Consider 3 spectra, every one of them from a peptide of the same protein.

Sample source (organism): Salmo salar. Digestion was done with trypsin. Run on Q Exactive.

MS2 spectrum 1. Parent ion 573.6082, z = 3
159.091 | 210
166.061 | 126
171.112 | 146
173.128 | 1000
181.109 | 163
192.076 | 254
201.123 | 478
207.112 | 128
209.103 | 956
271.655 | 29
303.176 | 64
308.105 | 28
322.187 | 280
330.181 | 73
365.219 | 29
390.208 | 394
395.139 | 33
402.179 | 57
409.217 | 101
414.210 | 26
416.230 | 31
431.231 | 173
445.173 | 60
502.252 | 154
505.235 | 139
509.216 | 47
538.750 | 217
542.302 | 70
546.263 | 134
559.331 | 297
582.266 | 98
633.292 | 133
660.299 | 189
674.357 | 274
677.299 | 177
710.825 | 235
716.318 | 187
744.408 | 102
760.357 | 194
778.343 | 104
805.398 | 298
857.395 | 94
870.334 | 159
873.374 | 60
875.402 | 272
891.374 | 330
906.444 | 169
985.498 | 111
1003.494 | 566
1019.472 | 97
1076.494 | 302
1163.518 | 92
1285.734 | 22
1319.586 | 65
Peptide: AHISFC(cam)PTMDQQRK - 0.99
Assignments: 559.331 (y4) | 674.357 (y5) | 805.398 (y6) | 906.444 (y7) | 1003.494 (y8) | 502.252 (y8 2+) | 1163.518 (y9) | 582.266 (y9 2+) | 209.103 (b2) | 322.187 (b3) | 409.217 (b4) | 716.318 (b6) | 542.302 (y4-NH3) | 271.655 (y4-NH3 2+) | 778.343 (b13-NH3 2+) | 181.109 (a2) | 395.139 (internal-SFC(cam)) | 445.173 (internal-PTMD)

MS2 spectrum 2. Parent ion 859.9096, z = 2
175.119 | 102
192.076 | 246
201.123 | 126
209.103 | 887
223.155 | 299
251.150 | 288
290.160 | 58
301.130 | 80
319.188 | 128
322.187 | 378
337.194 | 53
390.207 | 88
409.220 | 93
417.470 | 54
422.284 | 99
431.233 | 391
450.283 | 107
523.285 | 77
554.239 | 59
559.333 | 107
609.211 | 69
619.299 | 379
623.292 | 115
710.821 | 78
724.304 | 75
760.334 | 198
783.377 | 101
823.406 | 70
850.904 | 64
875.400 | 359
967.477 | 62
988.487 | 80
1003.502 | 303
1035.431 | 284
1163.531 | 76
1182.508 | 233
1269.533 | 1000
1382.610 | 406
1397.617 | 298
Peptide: KAHISFC(cam)PTMDQQR - 0.99
Assignments: 175.119 (y1) | 431.233 (y3) | 875.400 (y7) | 1035.431 (y8) | 1182.508 (y9) | 1269.533 (y10) | 1382.610 (y11) | 760.334 (y12 2+) | 337.194 (b3) | 450.283 (b4) | 319.188 (b3-H2O) | 422.284 (a4) | 850.904 (precursor-H2O 2+) | 201.123 (internal-IS) | 209.103 (internal-AH) | 223.155 (internal-HI-CO) | 251.150 (internal-HI) | 322.187 (internal-AHI) | 409.220 (internal-AHIS)

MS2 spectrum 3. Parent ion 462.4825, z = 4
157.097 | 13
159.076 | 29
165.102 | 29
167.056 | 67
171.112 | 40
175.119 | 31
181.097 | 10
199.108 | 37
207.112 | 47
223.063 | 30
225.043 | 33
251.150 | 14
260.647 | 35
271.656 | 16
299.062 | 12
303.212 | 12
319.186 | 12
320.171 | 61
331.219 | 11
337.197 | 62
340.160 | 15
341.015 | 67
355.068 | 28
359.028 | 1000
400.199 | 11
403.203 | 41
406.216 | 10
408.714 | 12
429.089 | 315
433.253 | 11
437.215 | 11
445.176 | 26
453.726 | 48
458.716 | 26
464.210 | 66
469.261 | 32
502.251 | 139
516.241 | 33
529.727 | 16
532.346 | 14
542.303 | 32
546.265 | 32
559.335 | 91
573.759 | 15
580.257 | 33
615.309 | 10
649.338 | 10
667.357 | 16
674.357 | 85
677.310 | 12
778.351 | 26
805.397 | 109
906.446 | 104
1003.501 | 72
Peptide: KAHISFC(cam)PTMDQQRK - 0.99
Assignments: 303.212 (y2) | 559.335 (y4) | 674.357 (y5) | 805.397 (y6) | 403.203 (y6 2+) | 906.446 (y7) | 453.726 (y7 2+) | 1003.501 (y8) | 502.251 (y8 2+) | 337.197 (b3) | 542.303 (y4-NH3) | 271.656 (y4-NH3 2+) | 573.759 (y9-NH3 2+) | 319.186 (b3-H2O) | 320.171 (b3-NH3) | 433.253 (b4-NH3) | 260.647 (b5-NH3 2+) | 667.357 (b6-NH3) | 445.176 (internal-PTMD)

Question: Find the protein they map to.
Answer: Inter-alpha-trypsin inhibitor heavy chain H3 (LOC106565822, A0A1S3LD30).

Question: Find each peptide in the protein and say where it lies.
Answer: KAHISFCPTMDQQR (230-243), KAHISFCPTMDQQRK (230-244), AHISFCPTMDQQRK (231-244).

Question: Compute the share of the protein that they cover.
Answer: Coverage by residue: 15 of 909 (2%).